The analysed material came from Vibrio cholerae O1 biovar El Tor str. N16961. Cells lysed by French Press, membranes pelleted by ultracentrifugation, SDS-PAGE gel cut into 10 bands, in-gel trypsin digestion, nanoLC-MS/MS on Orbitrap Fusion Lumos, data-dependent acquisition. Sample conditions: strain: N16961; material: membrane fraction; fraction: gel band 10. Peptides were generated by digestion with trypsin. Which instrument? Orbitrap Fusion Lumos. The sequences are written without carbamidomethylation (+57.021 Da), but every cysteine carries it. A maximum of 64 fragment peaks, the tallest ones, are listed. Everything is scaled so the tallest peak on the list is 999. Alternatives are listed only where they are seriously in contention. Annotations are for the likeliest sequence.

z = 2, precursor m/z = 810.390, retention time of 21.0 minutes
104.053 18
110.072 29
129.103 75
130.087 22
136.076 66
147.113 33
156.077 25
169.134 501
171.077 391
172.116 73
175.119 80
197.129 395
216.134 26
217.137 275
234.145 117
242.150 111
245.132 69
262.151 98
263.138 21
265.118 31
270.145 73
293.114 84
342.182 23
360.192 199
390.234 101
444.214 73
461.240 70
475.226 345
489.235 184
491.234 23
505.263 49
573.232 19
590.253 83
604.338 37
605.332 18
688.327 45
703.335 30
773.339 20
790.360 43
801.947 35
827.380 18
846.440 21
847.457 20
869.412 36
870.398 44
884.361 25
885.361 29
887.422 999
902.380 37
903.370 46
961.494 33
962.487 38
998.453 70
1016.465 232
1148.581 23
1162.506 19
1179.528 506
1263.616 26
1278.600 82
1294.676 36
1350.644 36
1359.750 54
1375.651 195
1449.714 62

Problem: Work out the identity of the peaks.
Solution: 175.119: y1 +R | 475.226: y4 +GNE | 590.253: y5 +D | 703.335: y6 +L | 887.422: y8 +PS | 444.214: y8++ | 1016.465: y9 +E | 1179.528: y10 +Y | 1278.600: y11 +V | 1375.651: y12 +P | 688.327: y12++ | 245.132: b2 +MI | 342.182: b3 +P | 573.232: y5-NH3 | 773.339: y7-NH3 | 869.412: y8-H2O | 870.398: y8-NH3 | 998.453: y9-H2O | 1162.506: y10-NH3 | 217.137: a2 | 169.134: int PV-CO | 197.129: int PV | 263.138: int VY | 265.118: int YE-CO | 293.114: int YE | 360.192: int PVY | 489.235: int PVYE | 104.053: imm(M) | 136.076: imm(Y)

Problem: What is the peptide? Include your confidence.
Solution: MIPVYEPSLDGNER
Estimated probability: 0.99

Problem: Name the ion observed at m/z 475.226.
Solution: The peak at m/z 475.226 is the ion y4, which here means the last 4 residues (GNER), charge 1+.

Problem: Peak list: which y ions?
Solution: y1, y4, y5, y6, y8, y9, y10, y11 and y12.